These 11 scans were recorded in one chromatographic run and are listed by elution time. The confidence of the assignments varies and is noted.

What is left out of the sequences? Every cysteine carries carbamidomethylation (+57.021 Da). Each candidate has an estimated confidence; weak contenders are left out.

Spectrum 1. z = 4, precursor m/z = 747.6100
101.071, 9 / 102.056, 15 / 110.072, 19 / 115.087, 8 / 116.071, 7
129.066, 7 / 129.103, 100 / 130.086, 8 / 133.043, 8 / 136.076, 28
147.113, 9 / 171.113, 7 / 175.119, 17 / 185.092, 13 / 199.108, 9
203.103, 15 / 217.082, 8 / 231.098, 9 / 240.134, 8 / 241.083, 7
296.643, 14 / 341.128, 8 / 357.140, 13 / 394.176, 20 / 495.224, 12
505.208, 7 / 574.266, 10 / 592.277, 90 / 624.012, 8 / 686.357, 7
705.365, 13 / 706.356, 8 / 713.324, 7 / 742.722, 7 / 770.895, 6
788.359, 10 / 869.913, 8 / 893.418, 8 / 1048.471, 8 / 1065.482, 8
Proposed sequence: TEKYEHKSEVKTYDPSGDSTLPTCSK [90%]
From protein: Nucleolar protein 58 (NOP58, Q9Y2X3)
Protein positions: 416-441
Measured neutral mass: 2986.411 Da
Order not fixed by the main ion series: T1-E2, K3-H6, K7-D14, P15-S16, G17-T20, C24-S25
Peak annotations: 102.056 -> imm(E); 110.072 -> imm(H); 129.103 -> y1-H2O; 130.086 -> y1-NH3; 133.043 -> imm(C(cam)); 136.076 -> imm(Y); 147.113 -> y1; 171.113 -> internal PT-CO; 185.092 -> internal PS; 199.108 -> internal PT; 203.103 -> a2; 217.082 -> internal SE; 231.098 -> b2; 296.643 -> y5 2+; 357.140 -> internal DPSG; 394.176 -> y3; 495.224 -> y4; 574.266 -> y5-H2O; 592.277 -> y5; 705.365 -> y6; 788.359 -> b6; 869.913 -> b14 2+; 1048.471 -> y10-NH3; 1065.482 -> y10

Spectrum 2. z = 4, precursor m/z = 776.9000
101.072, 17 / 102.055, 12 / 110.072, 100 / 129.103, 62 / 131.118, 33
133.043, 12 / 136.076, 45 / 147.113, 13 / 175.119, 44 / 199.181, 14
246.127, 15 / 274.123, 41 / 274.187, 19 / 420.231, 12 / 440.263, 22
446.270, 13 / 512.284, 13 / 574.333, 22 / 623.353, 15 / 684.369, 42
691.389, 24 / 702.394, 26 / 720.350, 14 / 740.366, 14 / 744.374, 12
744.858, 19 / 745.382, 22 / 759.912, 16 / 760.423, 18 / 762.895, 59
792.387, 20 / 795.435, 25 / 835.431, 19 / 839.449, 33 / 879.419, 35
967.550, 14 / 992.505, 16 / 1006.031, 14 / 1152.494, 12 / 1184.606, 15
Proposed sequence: LCLTLHNNEGSYLAHTQGKKHQTNLAR [90%]
From protein: Splicing factor 3A subunit 2 (SF3A2, Q15428)
Protein positions: 58-84
Measured neutral mass: 3103.571 Da
Order not fixed by the main ion series: L1-C2, L3-L5, H6-L13, T16-K19, T23-A26
Peak annotations: 101.072 -> imm(Q); 102.055 -> imm(E); 110.072 -> imm(H); 133.043 -> imm(C(cam)); 136.076 -> imm(Y); 175.119 -> y1; 246.127 -> a2; 274.123 -> b2; 420.231 -> y7 2+; 574.333 -> y5; 684.369 -> y6-H2O; 691.389 -> y12 2+; 702.394 -> y6; 759.912 -> y13 2+; 795.435 -> y14 2+; 835.431 -> y22 3+; 839.449 -> y7; 967.550 -> y8

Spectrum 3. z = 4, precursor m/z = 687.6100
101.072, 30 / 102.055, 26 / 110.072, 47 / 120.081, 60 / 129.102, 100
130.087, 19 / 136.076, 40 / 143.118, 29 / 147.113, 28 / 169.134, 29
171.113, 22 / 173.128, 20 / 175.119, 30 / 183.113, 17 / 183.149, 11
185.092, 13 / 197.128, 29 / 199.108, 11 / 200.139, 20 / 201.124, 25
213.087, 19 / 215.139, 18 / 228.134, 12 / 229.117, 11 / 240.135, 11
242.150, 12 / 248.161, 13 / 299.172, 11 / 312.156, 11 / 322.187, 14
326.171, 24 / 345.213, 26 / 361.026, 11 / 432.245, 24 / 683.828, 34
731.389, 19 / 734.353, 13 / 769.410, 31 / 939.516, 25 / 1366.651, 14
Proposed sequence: KVSEPVEIGIQVTPDEDDHLLSPTK selected as M+1 [90%]
From protein: B-cell lymphoma/leukemia 11B (BCL11B, Q9C0K0)
Protein positions: 108-132
Measured neutral mass: 2746.411 Da (M+1 peak)
Order not fixed by the main ion series: K1-E7, I8-G9, I10-V12, P14-L21
Peak annotations: 101.072 -> imm(Q); 102.055 -> imm(E); 110.072 -> imm(H); 129.102 -> y1-H2O; 130.087 -> y1-NH3; 147.113 -> y1; 248.161 -> y2; 299.172 -> internal GIQ; 326.171 -> internal EPV; 345.213 -> y3; 432.245 -> y4; 683.828 -> y12 2+; 734.353 -> y13 2+; 769.410 -> b7; 939.516 -> b9; 1366.651 -> y12

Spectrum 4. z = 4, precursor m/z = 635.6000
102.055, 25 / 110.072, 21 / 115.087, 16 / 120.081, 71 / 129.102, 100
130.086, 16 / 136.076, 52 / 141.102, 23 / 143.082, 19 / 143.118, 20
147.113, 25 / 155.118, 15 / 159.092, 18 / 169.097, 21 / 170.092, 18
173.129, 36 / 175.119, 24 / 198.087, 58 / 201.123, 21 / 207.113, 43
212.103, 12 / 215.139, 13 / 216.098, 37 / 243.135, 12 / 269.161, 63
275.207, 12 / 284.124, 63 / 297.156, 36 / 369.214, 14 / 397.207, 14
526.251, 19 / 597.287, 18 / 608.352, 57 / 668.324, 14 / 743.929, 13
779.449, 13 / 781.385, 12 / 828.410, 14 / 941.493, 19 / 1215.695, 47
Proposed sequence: GGTVPADLEAAAASLPSSKEVAELKK [60%]
Measured neutral mass: 2538.371 Da
Peak annotations: 102.055 -> imm(E); 129.102 -> y1-H2O; 130.086 -> y1-NH3; 147.113 -> y1; 198.087 -> b3-H2O; 216.098 -> b3; 275.207 -> y2; 284.124 -> internal PAD; 297.156 -> b4-H2O; 369.214 -> internal TVPA; 397.207 -> internal PADL; 526.251 -> internal PADLE; 597.287 -> internal PADLEA; 608.352 -> y11 2+; 743.929 -> y14 2+; 779.449 -> y15 2+; 1215.695 -> y11

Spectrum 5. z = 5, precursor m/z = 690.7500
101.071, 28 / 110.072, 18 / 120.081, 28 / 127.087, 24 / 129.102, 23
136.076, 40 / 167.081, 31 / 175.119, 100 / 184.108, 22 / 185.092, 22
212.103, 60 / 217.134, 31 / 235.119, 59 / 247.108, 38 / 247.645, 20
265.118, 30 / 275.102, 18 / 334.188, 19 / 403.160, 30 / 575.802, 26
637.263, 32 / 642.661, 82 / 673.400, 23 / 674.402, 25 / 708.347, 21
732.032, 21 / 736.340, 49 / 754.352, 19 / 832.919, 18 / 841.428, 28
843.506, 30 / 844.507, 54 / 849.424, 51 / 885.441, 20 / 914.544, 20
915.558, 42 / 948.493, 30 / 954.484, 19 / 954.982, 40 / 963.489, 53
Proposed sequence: EYQPHVIVSTTGPNPFTTLTDRELEEYRR selected as M+1 [90%]
From protein: Alpha-adducin (ADD1, P35611)
Protein positions: 549-577
Measured neutral mass: 3448.714 Da (M+1 peak)
Order not fixed by the main ion series: E1-V6, I7-T11, G12-N14, P15-F16, T17-D21, R22-E26, Y27-R28
Peak annotations: 101.071 -> imm(Q); 110.072 -> imm(H); 120.081 -> imm(F); 136.076 -> imm(Y); 175.119 -> y1; 184.108 -> internal PN-CO; 212.103 -> internal PN; 235.119 -> internal PH; 247.645 -> y3 2+; 265.118 -> a2; 275.102 -> b2-H2O; 334.188 -> internal PHV; 403.160 -> b3-H2O; 575.802 -> y8 2+; 642.661 -> y15 3+; 732.032 -> y18 3+; 736.340 -> b6-H2O; 754.352 -> b6; 832.919 -> y13-NH3 2+; 841.428 -> y13 2+; 849.424 -> b7-H2O; 948.493 -> b8-H2O; 954.484 -> y15-H2O 2+; 954.982 -> y15-NH3 2+; 963.489 -> y15 2+

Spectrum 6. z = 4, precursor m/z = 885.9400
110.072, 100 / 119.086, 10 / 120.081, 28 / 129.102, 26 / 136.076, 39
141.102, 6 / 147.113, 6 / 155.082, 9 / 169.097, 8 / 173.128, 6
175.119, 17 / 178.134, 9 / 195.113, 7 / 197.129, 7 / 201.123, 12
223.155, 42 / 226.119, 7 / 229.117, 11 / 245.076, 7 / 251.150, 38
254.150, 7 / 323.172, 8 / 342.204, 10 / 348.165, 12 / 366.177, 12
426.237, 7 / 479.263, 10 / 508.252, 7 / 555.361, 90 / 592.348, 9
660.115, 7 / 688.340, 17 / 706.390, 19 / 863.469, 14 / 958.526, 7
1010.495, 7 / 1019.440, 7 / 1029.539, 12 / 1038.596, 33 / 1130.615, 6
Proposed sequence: HLDLIYNFGCHLTDDYRPGVDPALSDPVLAR selected as M+1 [85%]
From protein: Death domain-associated protein 6 (DAXX, Q9UER7)
Protein positions: 329-359
Measured neutral mass: 3539.731 Da (M+1 peak)
Order not fixed by the main ion series: H1-L2, Y6-D15, Y16-D21, P22-D26, P27-A30
Peak annotations: 110.072 -> imm(H); 120.081 -> imm(F); 136.076 -> imm(Y); 141.102 -> internal PA-CO; 155.082 -> internal PG; 169.097 -> internal PA; 173.128 -> internal LS-CO; 175.119 -> y1; 197.129 -> internal PV; 201.123 -> internal LS; 223.155 -> a2; 229.117 -> internal LD; 251.150 -> b2; 254.150 -> internal PGV; 342.204 -> internal LDL; 348.165 -> b3-H2O; 366.177 -> b3; 479.263 -> b4; 555.361 -> y5; 592.348 -> b5; 863.469 -> y16 2+; 1038.596 -> y10

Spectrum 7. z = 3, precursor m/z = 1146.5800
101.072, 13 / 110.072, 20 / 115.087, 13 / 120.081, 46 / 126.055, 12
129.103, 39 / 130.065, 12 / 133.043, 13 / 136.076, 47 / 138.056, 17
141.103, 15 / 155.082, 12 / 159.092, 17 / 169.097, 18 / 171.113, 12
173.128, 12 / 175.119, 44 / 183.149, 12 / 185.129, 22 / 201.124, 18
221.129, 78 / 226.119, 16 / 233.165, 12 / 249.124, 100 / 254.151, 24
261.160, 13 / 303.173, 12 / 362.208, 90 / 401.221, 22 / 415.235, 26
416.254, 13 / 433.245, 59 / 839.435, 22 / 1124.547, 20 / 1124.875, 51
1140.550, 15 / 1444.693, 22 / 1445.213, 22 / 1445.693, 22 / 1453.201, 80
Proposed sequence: TFIAVPASNSGLCIVNDELFVRNASSEEIQR selected as M+1 [90%]
From protein: Nuclear RNA export factor 1 (NXF1, Q9UBU9)
Protein positions: 516-546
Measured neutral mass: 3436.718 Da (M+1 peak)
Order not fixed by the main ion series: T1-F2, P6-D17, E18-I29
Peak annotations: 101.072 -> imm(Q); 120.081 -> imm(F); 133.043 -> imm(C(cam)); 141.103 -> internal PA-CO; 169.097 -> internal PA; 171.113 -> internal AV; 175.119 -> y1; 185.129 -> internal IA; 221.129 -> a2; 233.165 -> internal FI-CO; 249.124 -> b2; 261.160 -> internal FI; 303.173 -> y2; 362.208 -> b3; 415.235 -> b4-H2O; 433.245 -> b4; 839.435 -> y14 2+; 1444.693 -> y26-NH3 2+; 1453.201 -> y26 2+

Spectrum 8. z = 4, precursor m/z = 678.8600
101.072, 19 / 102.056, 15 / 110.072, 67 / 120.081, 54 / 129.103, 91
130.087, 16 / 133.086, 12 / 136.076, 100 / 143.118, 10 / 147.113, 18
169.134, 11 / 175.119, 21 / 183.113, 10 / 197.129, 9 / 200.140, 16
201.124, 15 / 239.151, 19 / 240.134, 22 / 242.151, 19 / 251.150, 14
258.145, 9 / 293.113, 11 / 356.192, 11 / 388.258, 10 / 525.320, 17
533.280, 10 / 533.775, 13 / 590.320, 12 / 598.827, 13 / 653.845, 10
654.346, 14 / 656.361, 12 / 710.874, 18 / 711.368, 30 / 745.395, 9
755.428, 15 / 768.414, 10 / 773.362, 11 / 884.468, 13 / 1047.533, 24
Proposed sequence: QKVDAYHLQLQN(deam)LLYEVMHLQK [50%]; QKVDAYHLQLQ(deam)NLLYEVMHLQK [30%]; QKVDAYHLQ(deam)LQNLLYEVMHLQK [5%]
From protein: THO complex subunit 5 (THOC5, Q13769)
Protein positions: 121-142
Measured neutral mass: 2711.411 Da
Peak annotations, taking the likeliest candidate: 101.072 -> a1; 102.056 -> imm(E); 110.072 -> imm(H); 129.103 -> y1-H2O; 130.087 -> y1-NH3; 136.076 -> imm(Y); 147.113 -> y1; 239.151 -> b2-H2O; 240.134 -> b2-NH3; 242.151 -> internal LQ; 251.150 -> internal HL; 258.145 -> y2-NH3; 293.113 -> internal YE; 388.258 -> y3; 525.320 -> y4; 533.280 -> b9-H2O 2+; 533.775 -> b9-NH3 2+; 590.320 -> b10-NH3 2+; 598.827 -> b10 2+; 653.845 -> b11-H2O 2+; 654.346 -> b11-NH3 2+; 656.361 -> y5; 711.368 -> b12-H2O 2+; 755.428 -> y6; 884.468 -> y7; 1047.533 -> y8

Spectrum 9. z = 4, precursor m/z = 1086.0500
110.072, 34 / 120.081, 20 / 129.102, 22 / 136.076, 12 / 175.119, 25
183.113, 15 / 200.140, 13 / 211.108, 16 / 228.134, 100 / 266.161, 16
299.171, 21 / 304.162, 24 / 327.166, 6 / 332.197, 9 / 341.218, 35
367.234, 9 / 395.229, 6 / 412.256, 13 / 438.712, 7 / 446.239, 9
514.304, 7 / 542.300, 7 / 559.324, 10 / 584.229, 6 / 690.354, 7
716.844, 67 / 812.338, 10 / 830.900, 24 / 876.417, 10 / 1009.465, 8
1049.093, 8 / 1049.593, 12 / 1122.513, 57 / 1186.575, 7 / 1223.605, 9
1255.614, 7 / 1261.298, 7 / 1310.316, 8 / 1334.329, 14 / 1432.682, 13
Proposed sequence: LNLAFIANLFNRYPALHKPENQDIDWGALEGETREER selected as M+1 [60%]; LNLAFIANLFN(deam)RYPALHKPENQDIDWGALEGETREER [15%]; LNLAFIAN(deam)LFNRYPALHKPENQDIDWGALEGETREER [15%]
From protein: Plastin-2 (LCP1, P13796)
Protein positions: 362-398
Measured neutral mass: 4340.171 Da (M+1 peak)
Peak annotations, taking the likeliest candidate: 110.072 -> imm(H); 120.081 -> imm(F); 136.076 -> imm(Y); 175.119 -> y1; 200.140 -> a2; 211.108 -> b2-NH3; 228.134 -> b2; 266.161 -> internal HK; 299.171 -> internal NLA; 304.162 -> y2; 332.197 -> internal LAF; 341.218 -> b3; 395.229 -> b4-NH3; 412.256 -> b4; 438.712 -> y7 2+; 446.239 -> internal NLAF; 542.300 -> b5-NH3; 559.324 -> b5; 584.229 -> internal PENQD; 690.354 -> y5; 716.844 -> y12 2+; 830.900 -> y14 2+; 876.417 -> y7; 1009.465 -> y17 2+; 1049.093 -> b18 2+; 1049.593 -> b18 2+ isotope; 1122.513 -> y19 2+; 1223.605 -> y31 3+; 1261.298 -> y32 3+; 1310.316 -> y33 3+; 1432.682 -> y12

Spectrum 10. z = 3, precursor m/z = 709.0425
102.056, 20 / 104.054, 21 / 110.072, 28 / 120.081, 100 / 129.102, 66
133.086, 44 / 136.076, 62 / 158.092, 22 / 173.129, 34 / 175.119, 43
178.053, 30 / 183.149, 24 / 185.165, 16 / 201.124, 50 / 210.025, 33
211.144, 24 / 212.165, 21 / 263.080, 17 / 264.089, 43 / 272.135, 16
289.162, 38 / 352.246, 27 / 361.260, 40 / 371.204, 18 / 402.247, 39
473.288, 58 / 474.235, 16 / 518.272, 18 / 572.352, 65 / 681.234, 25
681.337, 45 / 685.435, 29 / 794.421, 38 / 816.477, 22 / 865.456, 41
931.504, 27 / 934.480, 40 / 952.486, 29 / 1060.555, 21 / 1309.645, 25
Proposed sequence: RVDFYLASIEDMLVAIGGR [99%]
From protein: Kelch-like protein 36 (KLHL36, Q8N4N3)
Protein positions: 387-405
Measured neutral mass: 2124.106 Da
Order not fixed by the main ion series: R1-D3
Peak annotations: 102.056 -> imm(E); 104.054 -> imm(M); 120.081 -> imm(F); 136.076 -> imm(Y); 158.092 -> y1-NH3; 173.129 -> internal SI-CO; 175.119 -> y1; 201.124 -> internal SI; 272.135 -> y3-NH3; 289.162 -> y3; 371.204 -> b3; 402.247 -> y4; 473.288 -> y5; 518.272 -> b4; 572.352 -> y6; 681.337 -> b5; 685.435 -> y7; 794.421 -> b6; 816.477 -> y8; 865.456 -> b7; 931.504 -> y9; 934.480 -> b8-H2O; 952.486 -> b8; 1060.555 -> y10; 1309.645 -> b11

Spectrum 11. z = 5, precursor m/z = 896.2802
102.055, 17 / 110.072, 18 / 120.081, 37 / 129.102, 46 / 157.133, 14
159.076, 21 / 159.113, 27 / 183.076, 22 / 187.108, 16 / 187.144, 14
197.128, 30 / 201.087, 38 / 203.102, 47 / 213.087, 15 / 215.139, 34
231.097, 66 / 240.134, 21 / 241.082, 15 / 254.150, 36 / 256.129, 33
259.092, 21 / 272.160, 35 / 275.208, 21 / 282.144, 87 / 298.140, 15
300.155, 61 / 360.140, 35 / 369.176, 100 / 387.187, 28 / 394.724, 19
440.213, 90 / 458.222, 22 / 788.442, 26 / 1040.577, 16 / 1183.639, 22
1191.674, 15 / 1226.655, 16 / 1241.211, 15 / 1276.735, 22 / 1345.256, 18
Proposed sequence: (ac)-ASVSALTEELDSITSELHAVEIQIQELTERQQELIQKKK [90%]
From protein: ATP-dependent DNA helicase Q1 (RECQL, P46063)
Protein positions: 2-40
Measured neutral mass: 4476.365 Da
Order not fixed by the main ion series: A1-S2, L6-I13, T14-L17, E21-K37
Peak annotations: 102.055 -> imm(E); 110.072 -> imm(H); 129.102 -> y1-H2O; 159.076 -> internal SA; 159.113 -> internal SV-CO; 183.076 -> b2-H2O; 187.108 -> internal SV; 187.144 -> internal LT-CO; 197.128 -> internal LT-H2O; 201.087 -> b2; 203.102 -> internal TE-CO; 213.087 -> internal TE-H2O; 215.139 -> internal LT; 231.097 -> internal TE; 241.082 -> internal EE-H2O; 259.092 -> internal EE; 272.160 -> a3; 275.208 -> y2; 282.144 -> b3-H2O; 300.155 -> b3; 360.140 -> internal TEE; 369.176 -> b4-H2O; 387.187 -> b4; 440.213 -> b5-H2O; 458.222 -> b5; 1040.577 -> y26 3+; 1191.674 -> y19 2+; 1241.211 -> y20 2+; 1276.735 -> y21 2+; 1345.256 -> y22 2+

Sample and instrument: The sample analysed here came from Homo sapiens. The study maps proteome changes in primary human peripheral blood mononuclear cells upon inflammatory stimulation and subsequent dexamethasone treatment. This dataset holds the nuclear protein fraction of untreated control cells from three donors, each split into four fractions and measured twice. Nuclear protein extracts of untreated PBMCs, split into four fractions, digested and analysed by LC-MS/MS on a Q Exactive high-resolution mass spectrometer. Sample conditions: material: peripheral blood mononuclear cells; treatment: untreated control; extract: nuclear proteins; method: Q Exactive LC-MS/MS. Protease: trypsin. Precursor fragmentation: HCD.